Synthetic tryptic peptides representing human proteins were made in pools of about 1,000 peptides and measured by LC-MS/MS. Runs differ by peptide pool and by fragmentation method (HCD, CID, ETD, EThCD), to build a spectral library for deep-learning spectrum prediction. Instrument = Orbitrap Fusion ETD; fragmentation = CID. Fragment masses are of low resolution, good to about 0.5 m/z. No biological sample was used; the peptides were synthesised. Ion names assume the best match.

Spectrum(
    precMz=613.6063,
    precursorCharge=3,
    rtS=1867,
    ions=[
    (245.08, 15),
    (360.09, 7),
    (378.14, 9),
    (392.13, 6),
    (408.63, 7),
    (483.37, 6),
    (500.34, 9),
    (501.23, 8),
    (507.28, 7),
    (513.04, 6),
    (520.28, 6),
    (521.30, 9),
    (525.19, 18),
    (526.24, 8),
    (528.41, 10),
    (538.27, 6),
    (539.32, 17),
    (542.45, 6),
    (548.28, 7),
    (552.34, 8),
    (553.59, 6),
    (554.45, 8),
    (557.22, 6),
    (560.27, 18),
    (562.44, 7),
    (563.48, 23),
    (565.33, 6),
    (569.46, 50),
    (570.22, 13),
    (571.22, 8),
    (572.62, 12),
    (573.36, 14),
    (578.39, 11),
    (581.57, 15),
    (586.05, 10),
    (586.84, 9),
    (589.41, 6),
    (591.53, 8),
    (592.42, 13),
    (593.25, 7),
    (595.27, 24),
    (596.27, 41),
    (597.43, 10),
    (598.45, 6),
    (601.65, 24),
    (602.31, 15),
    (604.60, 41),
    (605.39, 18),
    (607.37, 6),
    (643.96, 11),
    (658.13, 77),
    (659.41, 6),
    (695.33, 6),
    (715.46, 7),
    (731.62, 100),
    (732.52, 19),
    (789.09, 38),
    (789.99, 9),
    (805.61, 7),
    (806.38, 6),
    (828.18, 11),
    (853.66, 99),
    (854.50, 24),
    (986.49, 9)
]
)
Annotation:
y3+ +DED: 378.14
y4+ +M(+15.99): 525.19
y6+ +GI: 695.33
b5+: 602.31
b6+ +L: 715.46
b11++: 601.65
b12++ +I: 658.13
b13++ +M(+15.99): 731.62
b14++ +D: 789.09
b15++ +E: 853.66
b15+++: 569.46
y2-H2O+: 245.08
y3-H2O+: 360.09
b11-H2O++: 592.42
y4+ 13C: 526.24
Possible identities:
- GHMLYLTGDRGIM(+15.99)DED: very high, 99%
Modifications: oxidation on M13
Formula: C76H119N21O28S2
Calculated mass: 1837.7975 Da
Mass error: -0.2 ppm
Explained intensity: 47%
Measured neutral mass: 1837.797 Da
Cleavage: one end was not made by the enzyme
Stretches of unproven order: G1-Y5, T7-R10